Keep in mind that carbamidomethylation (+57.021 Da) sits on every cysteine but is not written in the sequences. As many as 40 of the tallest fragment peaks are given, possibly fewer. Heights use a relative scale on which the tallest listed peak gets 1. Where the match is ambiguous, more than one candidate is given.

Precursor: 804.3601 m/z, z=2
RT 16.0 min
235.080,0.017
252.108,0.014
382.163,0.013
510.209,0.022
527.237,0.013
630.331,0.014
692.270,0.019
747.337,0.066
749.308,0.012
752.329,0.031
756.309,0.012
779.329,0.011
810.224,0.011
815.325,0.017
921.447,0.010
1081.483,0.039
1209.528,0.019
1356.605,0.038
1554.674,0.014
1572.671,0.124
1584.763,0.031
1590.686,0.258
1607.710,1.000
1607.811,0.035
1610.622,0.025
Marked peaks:
1607.71  precursor
747.34  y11(2+)
1081.48  y8
1356.61  y10
510.21  b4-NH3
1209.53  y9
235.08  b2-NH3
815.33  b6
630.33  y5
252.11  b2
527.24  b4
921.45  y7
Ranked matches:
1) NHFQCQYNNNIR, 0.90
Modified residues: only the fixed ones
Elemental formula: C67H98N24O21S
Theoretical neutral mass: 1606.7059 Da
Error: -0.2 ppm
Backbone bonds with an ion: 7 of 11
Order taken from the database: N8-R12

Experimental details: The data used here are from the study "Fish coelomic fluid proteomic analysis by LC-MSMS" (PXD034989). Protease for the digest: trypsin. Instrument | timsTOF Pro.